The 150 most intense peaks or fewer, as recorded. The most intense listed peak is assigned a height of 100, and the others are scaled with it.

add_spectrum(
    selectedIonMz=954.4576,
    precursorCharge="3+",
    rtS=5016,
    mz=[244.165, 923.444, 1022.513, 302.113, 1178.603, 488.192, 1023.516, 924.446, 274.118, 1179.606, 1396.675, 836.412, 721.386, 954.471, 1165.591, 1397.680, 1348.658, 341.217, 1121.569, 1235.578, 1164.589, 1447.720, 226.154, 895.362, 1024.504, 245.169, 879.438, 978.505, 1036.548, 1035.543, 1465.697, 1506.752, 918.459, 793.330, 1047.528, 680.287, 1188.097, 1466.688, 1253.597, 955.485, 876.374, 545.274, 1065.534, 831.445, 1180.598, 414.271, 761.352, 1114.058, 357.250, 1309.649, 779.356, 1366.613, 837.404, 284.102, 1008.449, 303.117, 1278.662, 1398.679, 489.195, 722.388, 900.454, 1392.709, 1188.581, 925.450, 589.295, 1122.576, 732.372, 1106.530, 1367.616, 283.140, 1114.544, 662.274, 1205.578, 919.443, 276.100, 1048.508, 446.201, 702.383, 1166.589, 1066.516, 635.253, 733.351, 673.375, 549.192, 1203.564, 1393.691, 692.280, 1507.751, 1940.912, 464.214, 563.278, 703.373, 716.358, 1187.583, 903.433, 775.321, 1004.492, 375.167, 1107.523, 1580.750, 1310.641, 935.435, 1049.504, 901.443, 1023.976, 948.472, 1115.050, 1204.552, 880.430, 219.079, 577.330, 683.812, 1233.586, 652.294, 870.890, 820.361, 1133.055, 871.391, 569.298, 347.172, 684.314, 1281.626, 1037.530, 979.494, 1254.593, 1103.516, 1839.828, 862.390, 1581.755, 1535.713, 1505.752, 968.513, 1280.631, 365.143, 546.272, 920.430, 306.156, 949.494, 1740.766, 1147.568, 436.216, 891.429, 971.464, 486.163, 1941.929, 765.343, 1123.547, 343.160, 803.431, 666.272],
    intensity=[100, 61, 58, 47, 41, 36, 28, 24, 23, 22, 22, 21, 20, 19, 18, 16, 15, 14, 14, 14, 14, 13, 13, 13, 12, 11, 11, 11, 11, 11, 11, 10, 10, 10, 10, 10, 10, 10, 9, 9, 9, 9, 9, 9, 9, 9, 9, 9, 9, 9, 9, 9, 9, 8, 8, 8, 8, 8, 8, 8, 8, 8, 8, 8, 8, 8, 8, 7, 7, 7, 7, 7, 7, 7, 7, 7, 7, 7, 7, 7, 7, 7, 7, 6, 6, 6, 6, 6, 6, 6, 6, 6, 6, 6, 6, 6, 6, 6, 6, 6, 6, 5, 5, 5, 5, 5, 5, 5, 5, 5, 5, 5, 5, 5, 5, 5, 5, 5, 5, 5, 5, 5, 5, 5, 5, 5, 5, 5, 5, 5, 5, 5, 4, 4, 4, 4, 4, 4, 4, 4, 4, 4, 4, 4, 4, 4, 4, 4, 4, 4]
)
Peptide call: DWWFGTKPGQYVSMGVVSDGSYGIPK (prob. 99%)
Modified residues: none | Elemental formula: C133H189N31O38S | Calculated monoisotopic mass: 2860.3531 Da | Precursor mass error: -0.7 ppm | Explained intensity: 56% | Bonds covered: 19 of 25 | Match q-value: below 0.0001 | Measured neutral mass: 2860.351 Da | Order not shown by the fragments: D1-W2, K7-Q10, G20-S21, P25-K26
Peak identities:
y2 +PK 244.165
y3 +I 357.250
y4 +G 414.271
y5 +Y 577.330
y7 +GS 721.386
y8 +D 836.412
y9 +S 923.444
y10 +V 1022.513
y11 +V 1121.569
y12 +G 1178.603
y13 +M 1309.649
y14 +S 1396.675
y22^2+ 1114.058
y23^2+ +F 1187.583
y24^2+ +W 1280.631
b2 +DW 302.113
b3 +W 488.192
b4 +F 635.253
b5 +G 692.280
b6 +T 793.330
b10 1203.564
b11 +Y 1366.613
b11^2+ 683.812
b12 +V 1465.697
b12^2+ 733.351
b15 +SMG 1740.766
b15^2+ 870.890
b16 +V 1839.828
b16^2+ 920.430
y2-H2O 226.154
y7-H2O 703.373
y10-H2O 1004.492
b2-H2O 284.102
b6-H2O 775.321
b15-NH3^2+ 862.390
a2 274.118
internal-SM 219.079
internal-SMG 276.100
internal-PGQ 283.140
internal-GSYG 365.143
internal-VSMG 375.167
internal-PGQY 446.201
internal-PGQYV 545.274
y2 13C 245.169
b2 13C 303.117
b3 13C 489.195
b11^2+ 13C 684.314
y7 13C 722.388
b15^2+ 13C 871.391
y9 13C 924.446
y9 13C2 925.450
y10 13C 1023.516
y11 13C 1122.576
y12 13C 1179.606
b11 13C 1367.616
y14 13C 1397.680
y14 13C2 1398.679
b12 13C 1466.688

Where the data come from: Source species: Nasonia vitripennis. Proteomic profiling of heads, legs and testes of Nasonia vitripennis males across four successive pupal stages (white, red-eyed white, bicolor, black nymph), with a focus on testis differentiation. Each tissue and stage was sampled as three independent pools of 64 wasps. Protease for the digest: trypsin. Spectrometer: Q Exactive HF.